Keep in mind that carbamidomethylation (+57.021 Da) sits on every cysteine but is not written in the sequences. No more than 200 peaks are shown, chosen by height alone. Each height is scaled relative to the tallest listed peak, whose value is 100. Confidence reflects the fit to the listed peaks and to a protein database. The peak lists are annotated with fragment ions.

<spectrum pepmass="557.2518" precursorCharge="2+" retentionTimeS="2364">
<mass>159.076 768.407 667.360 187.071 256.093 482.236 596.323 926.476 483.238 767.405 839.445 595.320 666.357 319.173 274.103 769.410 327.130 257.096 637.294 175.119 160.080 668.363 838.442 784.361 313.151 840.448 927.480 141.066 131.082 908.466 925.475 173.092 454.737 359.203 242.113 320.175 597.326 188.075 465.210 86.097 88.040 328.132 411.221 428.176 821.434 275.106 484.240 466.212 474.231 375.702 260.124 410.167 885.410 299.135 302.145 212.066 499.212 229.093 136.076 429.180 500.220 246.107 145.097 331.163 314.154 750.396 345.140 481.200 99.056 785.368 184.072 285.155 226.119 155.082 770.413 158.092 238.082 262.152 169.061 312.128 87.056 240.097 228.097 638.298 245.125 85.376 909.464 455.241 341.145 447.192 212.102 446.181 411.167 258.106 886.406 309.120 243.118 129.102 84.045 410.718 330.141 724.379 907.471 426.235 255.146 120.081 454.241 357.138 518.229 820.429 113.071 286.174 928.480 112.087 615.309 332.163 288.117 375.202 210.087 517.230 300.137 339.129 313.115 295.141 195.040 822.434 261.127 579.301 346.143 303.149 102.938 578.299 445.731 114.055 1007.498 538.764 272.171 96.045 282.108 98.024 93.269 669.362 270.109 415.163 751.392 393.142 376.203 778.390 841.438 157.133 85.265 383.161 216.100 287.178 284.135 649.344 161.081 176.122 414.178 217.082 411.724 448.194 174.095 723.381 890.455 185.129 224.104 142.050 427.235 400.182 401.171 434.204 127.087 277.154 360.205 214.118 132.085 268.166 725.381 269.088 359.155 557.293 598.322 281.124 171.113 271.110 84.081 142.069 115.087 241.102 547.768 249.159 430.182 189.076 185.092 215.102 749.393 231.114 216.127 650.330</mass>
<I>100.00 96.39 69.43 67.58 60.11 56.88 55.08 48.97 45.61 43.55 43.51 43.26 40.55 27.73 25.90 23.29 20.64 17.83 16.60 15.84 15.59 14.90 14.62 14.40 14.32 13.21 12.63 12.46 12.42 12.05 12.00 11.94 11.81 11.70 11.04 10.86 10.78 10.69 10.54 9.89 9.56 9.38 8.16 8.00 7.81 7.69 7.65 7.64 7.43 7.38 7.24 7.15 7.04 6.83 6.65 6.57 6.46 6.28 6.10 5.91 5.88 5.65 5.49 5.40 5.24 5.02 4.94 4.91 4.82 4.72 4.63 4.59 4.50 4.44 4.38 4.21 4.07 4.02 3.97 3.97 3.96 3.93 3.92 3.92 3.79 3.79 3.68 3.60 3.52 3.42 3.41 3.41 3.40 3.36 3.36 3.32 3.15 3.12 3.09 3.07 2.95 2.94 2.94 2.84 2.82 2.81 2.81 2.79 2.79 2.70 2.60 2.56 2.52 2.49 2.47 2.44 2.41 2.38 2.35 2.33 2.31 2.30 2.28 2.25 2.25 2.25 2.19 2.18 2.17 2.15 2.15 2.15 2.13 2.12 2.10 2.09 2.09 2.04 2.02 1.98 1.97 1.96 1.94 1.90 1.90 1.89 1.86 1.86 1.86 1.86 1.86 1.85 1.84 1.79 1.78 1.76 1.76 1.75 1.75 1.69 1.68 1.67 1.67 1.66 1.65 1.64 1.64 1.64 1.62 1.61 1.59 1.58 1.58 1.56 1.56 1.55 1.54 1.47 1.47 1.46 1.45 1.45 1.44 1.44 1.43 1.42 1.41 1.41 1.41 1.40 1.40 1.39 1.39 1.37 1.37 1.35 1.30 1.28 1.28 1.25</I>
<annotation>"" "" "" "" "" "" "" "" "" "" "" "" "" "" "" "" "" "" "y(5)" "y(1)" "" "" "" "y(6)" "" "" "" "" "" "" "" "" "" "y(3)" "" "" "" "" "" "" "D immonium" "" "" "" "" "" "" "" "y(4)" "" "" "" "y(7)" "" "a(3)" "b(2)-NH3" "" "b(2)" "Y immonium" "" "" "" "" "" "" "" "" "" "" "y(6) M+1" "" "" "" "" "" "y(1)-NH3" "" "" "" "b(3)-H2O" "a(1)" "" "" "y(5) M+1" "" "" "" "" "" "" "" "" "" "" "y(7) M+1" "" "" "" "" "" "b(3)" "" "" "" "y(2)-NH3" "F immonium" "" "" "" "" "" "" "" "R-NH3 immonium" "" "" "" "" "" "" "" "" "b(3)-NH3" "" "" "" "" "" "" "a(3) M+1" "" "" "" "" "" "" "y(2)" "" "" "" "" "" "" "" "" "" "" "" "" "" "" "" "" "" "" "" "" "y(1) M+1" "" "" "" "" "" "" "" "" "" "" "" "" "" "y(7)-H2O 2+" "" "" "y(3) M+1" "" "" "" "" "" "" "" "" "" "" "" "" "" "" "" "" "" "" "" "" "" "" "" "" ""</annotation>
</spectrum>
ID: NNTFYDSPR
Certainty: good
Theoretical neutral mass: 1112.4887 Da
Mass error: +0.3 ppm
Share of listed intensity explained: 9%
Cleavages seen: 7 of 8
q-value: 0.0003
Protein's organism: Segatella baroniae
Precursor neutral mass: 1112.489 Da
Stretches of unproven order: none
Probably co-isolated: DASATAIYGSR, 2+, precursor 556.27. Ions: 187.071: b(2); 262.152: y(2); 274.103: b(3); 319.173: y(3); 345.140: b(4); 482.236: y(4); 595.320: y(5); 666.357: y(6); 767.405: y(7); 838.442: y(8); 925.475: y(9)

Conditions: The sample under study is from Segatella baroniae B14. The proteins were cleaved with trypsin. Data were collected with HCD fragmentation on Q Exactive HF.